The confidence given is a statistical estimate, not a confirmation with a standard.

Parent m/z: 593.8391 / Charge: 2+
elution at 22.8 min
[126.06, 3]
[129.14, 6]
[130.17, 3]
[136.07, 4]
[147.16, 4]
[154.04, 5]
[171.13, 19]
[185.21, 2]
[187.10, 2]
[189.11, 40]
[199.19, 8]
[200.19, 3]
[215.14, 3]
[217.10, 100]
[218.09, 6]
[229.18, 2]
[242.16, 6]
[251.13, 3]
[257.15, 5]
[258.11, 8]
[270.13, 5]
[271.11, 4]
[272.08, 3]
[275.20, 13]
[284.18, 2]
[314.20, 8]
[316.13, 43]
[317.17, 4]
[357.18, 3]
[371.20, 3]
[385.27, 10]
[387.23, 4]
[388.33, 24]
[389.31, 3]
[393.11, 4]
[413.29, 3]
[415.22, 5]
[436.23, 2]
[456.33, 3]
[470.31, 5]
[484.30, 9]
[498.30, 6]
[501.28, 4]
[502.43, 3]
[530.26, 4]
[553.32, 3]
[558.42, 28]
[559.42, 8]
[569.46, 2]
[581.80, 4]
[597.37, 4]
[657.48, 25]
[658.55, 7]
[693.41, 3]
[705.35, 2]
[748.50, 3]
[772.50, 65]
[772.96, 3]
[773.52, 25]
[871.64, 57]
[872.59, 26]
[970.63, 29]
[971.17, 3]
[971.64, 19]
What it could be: {"SEVVDVGIIQK": "99%"}
Modified residues: none | Calculated monoisotopic mass: 1185.6605 Da | Mass error: +2.6 ppm | Share of listed intensity explained: 70% | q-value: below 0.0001 | Observed mass: 1185.664 Da | Order not shown by the fragments: S1-E2, G7-I8
Fragment assignments:
[126.06, 3] [?]
[129.14, 6] [y1-H2O]
[130.17, 3] [?]
[136.07, 4] [?]
[147.16, 4] [y1]
[154.04, 5] [?]
[171.13, 19] [?]
[185.21, 2] [?]
[187.10, 2] [?]
[189.11, 40] [a2]
[199.19, 8] [b2-H2O]
[200.19, 3] [?]
[215.14, 3] [?]
[217.10, 100] [b2]
[218.09, 6] [?]
[229.18, 2] [?]
[242.16, 6] [?]
[251.13, 3] [?]
[257.15, 5] [?]
[258.11, 8] [?]
[270.13, 5] [?]
[271.11, 4] [?]
[272.08, 3] [?]
[275.20, 13] [y2]
[284.18, 2] [?]
[314.20, 8] [?]
[316.13, 43] [b3]
[317.17, 4] [?]
[357.18, 3] [?]
[371.20, 3] [?]
[385.27, 10] [?]
[387.23, 4] [a4]
[388.33, 24] [y3]
[389.31, 3] [y3+i]
[393.11, 4] [?]
[413.29, 3] [?]
[415.22, 5] [b4]
[436.23, 2] [?]
[456.33, 3] [?]
[470.31, 5] [?]
[484.30, 9] [y4-NH3]
[498.30, 6] [?]
[501.28, 4] [?]
[502.43, 3] [?]
[530.26, 4] [b5]
[553.32, 3] [?]
[558.42, 28] [y5]
[559.42, 8] [y5+i]
[569.46, 2] [?]
[581.80, 4] [?]
[597.37, 4] [?]
[657.48, 25] [y6]
[658.55, 7] [y6+i]
[693.41, 3] [?]
[705.35, 2] [?]
[748.50, 3] [?]
[772.50, 65] [y7]
[772.96, 3] [?]
[773.52, 25] [?]
[871.64, 57] [y8]
[872.59, 26] [y8+i]
[970.63, 29] [y9]
[971.17, 3] [?]
[971.64, 19] [?]

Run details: Species: Nitrosopumilus maritimus SCM1. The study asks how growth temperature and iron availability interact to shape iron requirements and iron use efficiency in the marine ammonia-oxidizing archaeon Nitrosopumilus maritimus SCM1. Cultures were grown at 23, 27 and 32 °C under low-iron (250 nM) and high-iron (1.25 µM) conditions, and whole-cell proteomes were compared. Sample conditions: strain: SCM1; material: whole cells; medium: trace metal clean medium with 1 mM ammonia. The protein sample was treated with trypsin for digestion. MS used: Orbitrap Fusion. Fragment masses are of low resolution, good to about 0.5 m/z.